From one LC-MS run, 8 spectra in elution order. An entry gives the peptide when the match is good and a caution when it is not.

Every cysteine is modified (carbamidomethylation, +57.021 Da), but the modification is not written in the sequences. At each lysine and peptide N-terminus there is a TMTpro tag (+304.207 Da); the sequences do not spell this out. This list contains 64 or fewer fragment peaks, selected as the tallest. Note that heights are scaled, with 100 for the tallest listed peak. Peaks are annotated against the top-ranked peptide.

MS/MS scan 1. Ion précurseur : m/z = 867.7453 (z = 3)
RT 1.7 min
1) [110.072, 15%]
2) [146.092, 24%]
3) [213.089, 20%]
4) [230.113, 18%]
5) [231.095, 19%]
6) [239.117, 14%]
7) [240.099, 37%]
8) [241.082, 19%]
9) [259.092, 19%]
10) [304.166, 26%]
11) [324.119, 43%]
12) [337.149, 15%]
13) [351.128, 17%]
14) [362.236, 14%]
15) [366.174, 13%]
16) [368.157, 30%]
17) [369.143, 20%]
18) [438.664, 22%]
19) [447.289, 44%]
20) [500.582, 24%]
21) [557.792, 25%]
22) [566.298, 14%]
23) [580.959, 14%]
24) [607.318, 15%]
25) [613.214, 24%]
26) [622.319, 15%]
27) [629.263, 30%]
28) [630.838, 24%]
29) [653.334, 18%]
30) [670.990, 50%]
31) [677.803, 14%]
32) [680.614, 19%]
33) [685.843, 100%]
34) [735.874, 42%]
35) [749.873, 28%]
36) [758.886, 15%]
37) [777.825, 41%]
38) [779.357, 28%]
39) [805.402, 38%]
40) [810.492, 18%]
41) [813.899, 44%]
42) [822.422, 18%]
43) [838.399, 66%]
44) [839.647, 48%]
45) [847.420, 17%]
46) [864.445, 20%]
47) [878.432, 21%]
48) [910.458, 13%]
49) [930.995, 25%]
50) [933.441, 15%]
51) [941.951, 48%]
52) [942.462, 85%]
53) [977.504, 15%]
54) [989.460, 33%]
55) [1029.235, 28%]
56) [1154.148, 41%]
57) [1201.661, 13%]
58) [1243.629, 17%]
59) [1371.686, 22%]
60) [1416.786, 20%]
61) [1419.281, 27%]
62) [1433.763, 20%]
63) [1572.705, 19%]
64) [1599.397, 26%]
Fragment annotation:
- y16²⁺, 933.441
- b2 +AA, 447.289
- b3 +C, 607.318
- b6 +EQL, 977.504
- b9²⁺ +HQQ, 685.843
- b10²⁺ +Q, 749.873
- b11²⁺ +Q, 813.899
- b13²⁺ +QQ, 941.951
- Imm-H, 110.072
Top hit: AACEQLHQQQQQQQEETAAA
Assignment confidence: fairly high, 90%
Runners-up: -

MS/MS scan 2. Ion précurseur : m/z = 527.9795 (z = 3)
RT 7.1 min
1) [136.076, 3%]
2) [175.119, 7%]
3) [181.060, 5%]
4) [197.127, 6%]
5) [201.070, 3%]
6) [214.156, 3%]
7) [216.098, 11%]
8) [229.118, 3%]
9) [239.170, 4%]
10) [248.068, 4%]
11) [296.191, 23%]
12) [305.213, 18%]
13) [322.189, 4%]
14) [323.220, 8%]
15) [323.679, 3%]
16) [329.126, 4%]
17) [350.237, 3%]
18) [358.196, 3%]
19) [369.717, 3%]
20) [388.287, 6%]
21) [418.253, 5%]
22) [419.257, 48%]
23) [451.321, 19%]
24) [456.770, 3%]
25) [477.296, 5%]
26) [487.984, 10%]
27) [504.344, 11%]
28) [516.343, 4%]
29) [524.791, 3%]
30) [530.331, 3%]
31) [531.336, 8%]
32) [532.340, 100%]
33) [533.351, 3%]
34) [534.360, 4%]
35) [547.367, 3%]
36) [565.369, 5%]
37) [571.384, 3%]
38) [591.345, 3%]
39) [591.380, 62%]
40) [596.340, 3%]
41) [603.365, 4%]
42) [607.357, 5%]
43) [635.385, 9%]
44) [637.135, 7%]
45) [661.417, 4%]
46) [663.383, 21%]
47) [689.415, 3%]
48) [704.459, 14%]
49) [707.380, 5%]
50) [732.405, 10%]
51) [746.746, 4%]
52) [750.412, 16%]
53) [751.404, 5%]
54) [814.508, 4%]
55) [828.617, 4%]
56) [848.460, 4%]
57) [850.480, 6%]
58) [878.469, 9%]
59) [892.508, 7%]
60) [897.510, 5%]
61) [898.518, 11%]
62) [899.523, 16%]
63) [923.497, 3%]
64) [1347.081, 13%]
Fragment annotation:
- y1 +K, 451.321
- y2 +T[Dehydrated], 534.360
- y3 +G, 591.380
- y3²⁺, 296.191
- y4 +L, 704.459
- b1 +N, 419.257
- b2 +L, 532.340
- b3 +M, 663.383
- b4 +S, 750.412
- b5 +Q, 878.469
- y2-H2O, 516.343
- y5-H2O, 814.508
- b4-H2O, 732.405
- a2, 504.344
- a3, 635.385
- a5, 850.480
- internal-SQ, 216.098
- tag ion, 305.213
Top hit: NLMSQLGT[Dehydrated]K
Assignment confidence: fairly high, 90%
Runners-up: -

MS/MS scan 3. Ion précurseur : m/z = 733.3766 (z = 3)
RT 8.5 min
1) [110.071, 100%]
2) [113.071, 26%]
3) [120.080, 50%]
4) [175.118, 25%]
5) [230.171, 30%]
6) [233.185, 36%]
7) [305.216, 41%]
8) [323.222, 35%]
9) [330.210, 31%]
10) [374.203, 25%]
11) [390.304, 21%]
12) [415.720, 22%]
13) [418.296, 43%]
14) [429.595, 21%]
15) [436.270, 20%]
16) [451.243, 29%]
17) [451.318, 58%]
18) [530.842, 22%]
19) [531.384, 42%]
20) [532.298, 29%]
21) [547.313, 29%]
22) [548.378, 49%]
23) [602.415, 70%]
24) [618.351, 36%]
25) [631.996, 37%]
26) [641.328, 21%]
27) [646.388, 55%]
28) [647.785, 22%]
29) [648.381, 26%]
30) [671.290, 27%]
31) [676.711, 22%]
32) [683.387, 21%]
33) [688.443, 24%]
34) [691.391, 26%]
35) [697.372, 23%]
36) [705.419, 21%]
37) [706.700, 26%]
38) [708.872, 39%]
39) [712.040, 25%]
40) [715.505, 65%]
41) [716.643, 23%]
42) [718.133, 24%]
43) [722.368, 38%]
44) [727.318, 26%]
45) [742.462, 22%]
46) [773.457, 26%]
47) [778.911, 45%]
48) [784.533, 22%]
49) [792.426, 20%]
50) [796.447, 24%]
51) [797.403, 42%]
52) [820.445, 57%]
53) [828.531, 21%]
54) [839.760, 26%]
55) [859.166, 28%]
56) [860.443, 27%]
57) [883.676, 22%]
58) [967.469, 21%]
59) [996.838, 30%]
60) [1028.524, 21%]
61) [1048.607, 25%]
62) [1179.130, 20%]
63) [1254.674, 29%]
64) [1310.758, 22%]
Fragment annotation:
- y1 +R, 175.118
- y4 +YM[Oxidation]R, 641.328
- b1 +I, 418.296
- b2 +L, 531.384
- b3 +A, 602.415
- b4 +L, 715.505
- a1, 390.304
- precursor-CH4SO³⁺, 712.040
- Imm-H, 110.071
- tag ion, 305.216
Top hit: ILALCMGN[Deamidated]HELYM[Oxidation]RR
Assignment confidence: fairly high, 85%
Runners-up: -

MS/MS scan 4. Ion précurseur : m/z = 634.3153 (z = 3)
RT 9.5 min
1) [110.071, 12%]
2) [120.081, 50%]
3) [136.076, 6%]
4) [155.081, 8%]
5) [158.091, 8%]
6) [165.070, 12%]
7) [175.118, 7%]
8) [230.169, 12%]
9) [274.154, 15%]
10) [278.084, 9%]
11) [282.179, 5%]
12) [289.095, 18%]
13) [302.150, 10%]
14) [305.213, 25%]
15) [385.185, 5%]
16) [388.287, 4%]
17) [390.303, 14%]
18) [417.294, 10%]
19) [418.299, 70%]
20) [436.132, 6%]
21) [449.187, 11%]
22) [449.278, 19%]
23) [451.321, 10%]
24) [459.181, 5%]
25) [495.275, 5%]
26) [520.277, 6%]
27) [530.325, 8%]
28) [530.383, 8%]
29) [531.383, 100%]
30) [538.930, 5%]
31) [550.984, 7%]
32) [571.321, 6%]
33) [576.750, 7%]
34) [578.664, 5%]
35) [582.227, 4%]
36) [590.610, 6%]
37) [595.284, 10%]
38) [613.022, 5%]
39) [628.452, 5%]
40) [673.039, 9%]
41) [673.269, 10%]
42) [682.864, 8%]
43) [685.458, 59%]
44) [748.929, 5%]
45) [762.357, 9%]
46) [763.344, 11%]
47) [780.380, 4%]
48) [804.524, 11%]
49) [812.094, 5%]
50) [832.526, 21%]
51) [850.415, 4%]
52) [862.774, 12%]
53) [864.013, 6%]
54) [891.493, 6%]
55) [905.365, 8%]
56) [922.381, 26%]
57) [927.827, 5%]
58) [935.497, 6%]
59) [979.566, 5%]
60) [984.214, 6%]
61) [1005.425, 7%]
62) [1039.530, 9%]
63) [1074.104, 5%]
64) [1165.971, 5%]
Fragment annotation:
- y1 +R, 175.118
- y7, 762.357
- y8 +C, 922.381
- b1 +I, 418.299
- b2 +I, 531.383
- b4 +PG, 685.458
- b5 +F, 832.526
- b6 +M[Oxidation], 979.566
- y1-NH3, 158.091
- y8-NH3, 905.365
- y9-CH4SO, 1005.425
- a1, 390.303
- internal-PG, 155.081
- internal-CQ, 289.095
- internal-PGF, 302.150
- internal-M[Oxidation]CQ, 436.132
- internal-PGFM[Oxidation], 449.187
- Imm-F, 120.081
- tag ion, 305.213
Top hit: IIPGFM[Oxidation]CQGGDFT[Dehydrated]R
Assignment confidence: low, 40%
Runners-up: IIPGFM[Oxidation]CQGGD[Dehydrated]FTR, very low, 30%

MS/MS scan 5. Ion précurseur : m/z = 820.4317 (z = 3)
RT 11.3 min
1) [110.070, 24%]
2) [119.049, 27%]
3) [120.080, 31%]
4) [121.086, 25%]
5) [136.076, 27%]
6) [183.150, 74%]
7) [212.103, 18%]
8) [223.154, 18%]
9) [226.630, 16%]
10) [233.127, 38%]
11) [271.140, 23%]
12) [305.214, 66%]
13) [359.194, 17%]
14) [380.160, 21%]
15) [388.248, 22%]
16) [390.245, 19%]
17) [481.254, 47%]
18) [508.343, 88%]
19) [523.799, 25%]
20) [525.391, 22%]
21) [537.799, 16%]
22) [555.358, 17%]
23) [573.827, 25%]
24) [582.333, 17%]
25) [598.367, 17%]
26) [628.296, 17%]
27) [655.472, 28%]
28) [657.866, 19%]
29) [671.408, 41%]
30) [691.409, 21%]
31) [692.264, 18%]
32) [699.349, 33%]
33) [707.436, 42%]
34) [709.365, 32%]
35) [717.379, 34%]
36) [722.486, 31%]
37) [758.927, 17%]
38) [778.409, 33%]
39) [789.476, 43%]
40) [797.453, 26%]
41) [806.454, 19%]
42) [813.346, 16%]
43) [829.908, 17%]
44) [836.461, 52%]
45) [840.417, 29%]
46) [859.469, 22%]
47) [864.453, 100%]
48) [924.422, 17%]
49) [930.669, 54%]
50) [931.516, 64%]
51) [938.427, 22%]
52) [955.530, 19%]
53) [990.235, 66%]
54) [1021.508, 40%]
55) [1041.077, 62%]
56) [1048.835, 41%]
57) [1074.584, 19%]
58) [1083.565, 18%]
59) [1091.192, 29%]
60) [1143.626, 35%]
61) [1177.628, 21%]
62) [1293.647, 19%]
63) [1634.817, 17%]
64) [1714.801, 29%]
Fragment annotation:
- y2 +GK, 508.343
- y3 +Y, 671.408
- y5 +PY, 931.516
- b5, 717.379
- b6 +F, 864.453
- b8 +PL, 1074.584
- a6, 836.461
- Imm-F, 120.080
- Imm-Y, 136.076
- tag ion, 305.214
Top hit: GNSPGFPLQYYPYYGK
Assignment confidence: fairly high, 90%
Runners-up: -

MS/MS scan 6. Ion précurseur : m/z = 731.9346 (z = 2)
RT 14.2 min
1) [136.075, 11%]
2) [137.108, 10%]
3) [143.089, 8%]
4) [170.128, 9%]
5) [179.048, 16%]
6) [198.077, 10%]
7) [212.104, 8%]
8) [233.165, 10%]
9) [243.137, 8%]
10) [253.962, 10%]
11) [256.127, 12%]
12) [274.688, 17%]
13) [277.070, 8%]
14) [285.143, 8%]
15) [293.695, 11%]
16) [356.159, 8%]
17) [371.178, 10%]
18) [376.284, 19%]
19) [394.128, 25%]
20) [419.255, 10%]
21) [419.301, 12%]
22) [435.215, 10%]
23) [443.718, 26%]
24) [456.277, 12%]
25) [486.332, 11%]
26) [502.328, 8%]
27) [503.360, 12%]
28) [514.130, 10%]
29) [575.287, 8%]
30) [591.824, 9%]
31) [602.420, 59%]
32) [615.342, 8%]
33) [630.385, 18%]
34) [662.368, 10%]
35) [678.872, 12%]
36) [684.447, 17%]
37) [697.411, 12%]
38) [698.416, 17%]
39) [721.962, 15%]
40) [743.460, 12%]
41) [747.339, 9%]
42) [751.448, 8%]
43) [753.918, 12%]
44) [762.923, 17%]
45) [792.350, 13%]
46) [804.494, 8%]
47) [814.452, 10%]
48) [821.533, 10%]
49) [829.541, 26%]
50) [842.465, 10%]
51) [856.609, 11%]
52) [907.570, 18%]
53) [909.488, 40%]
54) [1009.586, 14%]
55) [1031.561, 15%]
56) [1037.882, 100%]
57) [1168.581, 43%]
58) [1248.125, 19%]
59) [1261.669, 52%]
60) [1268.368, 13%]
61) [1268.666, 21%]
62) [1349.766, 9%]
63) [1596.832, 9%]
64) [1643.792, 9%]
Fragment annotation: nothing assigned
Top hit: none found

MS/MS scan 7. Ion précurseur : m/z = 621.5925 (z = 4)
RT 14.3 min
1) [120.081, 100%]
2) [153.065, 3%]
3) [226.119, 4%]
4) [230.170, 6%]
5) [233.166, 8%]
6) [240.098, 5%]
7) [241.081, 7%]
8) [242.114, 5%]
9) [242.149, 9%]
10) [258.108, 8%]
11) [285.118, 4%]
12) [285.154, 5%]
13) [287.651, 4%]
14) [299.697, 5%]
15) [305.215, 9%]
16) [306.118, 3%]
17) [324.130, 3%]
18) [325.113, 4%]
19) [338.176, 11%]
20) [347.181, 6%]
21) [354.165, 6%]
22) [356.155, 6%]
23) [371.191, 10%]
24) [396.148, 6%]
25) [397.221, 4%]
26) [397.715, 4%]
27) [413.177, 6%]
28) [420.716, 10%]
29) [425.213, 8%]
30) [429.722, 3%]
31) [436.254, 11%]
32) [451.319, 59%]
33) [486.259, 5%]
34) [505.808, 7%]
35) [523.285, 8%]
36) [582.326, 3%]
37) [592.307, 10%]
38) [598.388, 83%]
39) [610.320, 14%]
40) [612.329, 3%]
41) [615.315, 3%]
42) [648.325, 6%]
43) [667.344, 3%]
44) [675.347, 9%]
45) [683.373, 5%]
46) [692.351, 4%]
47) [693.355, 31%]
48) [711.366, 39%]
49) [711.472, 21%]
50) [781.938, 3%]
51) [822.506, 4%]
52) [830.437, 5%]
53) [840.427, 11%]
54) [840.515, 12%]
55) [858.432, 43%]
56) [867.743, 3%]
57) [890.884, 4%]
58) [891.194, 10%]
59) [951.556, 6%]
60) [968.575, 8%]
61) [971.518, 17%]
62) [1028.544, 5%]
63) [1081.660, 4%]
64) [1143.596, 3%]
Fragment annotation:
- y1 +K, 451.319
- y2 +F, 598.388
- y2²⁺, 299.697
- y3 +L, 711.472
- y4 +E, 840.515
- y5 +Q, 968.575
- y6 +I, 1081.660
- b1 +M, 436.254
- b2 +S, 523.285
- b3 +S, 610.320
- b4 +T, 711.366
- b5 +F, 858.432
- b6 +I, 971.518
- b7 +G, 1028.544
- y4-H2O, 822.506
- y5-NH3, 951.556
- b3-H2O, 592.307
- b4-H2O, 693.355
- b5-H2O, 840.427
- a3, 582.326
- a4, 683.373
- a5, 830.437
- internal-QE-H2O, 240.098
- internal-IQ, 242.149
- internal-QE, 258.108
- internal-IGN, 285.154
- internal-IQE, 371.191
- Imm-F, 120.081
- tag ion, 305.215
Top hit: MSSTFIGNSTAIQELFK selected as M+1
Assignment confidence: high, 98%
Runners-up: -

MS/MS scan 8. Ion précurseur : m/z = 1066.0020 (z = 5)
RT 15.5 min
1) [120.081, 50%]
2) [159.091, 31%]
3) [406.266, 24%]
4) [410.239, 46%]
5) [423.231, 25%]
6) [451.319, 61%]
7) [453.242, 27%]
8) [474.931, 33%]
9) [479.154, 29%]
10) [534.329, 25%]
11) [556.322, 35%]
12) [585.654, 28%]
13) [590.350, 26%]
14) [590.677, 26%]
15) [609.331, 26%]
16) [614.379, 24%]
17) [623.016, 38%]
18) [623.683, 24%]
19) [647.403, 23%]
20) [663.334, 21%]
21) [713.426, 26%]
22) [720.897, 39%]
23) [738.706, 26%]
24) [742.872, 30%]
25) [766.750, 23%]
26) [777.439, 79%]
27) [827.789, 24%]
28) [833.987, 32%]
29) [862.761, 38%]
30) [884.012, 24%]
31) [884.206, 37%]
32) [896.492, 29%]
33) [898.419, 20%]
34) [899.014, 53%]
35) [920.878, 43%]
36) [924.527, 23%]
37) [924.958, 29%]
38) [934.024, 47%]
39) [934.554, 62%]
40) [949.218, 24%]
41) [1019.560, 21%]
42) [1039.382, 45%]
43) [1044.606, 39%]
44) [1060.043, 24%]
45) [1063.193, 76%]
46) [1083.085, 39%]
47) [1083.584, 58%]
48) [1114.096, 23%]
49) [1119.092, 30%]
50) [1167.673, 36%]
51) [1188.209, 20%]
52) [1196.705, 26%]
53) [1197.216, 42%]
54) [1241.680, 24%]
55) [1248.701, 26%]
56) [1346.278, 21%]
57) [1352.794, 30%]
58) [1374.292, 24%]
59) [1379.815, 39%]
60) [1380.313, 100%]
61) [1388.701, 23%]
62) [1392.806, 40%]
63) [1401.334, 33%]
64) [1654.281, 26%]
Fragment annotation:
- y1 +K, 451.319
- y2 +Y, 614.379
- y15²⁺, 1196.705
- b9²⁺, 720.897
- b10²⁺ +L, 777.439
- b11²⁺ +L, 833.987
- b13²⁺ +EA, 934.024
- b16-H2O²⁺, 1119.092
- y15²⁺ M+1, 1197.216
Top hit: KDGNASGTTLLEALDCILPPTRPTDKPLRLPLQ[Deamidated]DVYK selected as M+2
Assignment confidence: low, 60%
Runners-up: -

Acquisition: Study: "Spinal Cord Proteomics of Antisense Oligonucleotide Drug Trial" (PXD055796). The biological source of the sample is Homo sapiens. Recorded for this sample: run type: fraction series; material: spinal cord tissue; extract: high-pH reversed-phase peptide fraction; fraction: 24. Enzymatic digestion was performed using trypsin. Data were collected with HCD fragmentation on Orbitrap Astral.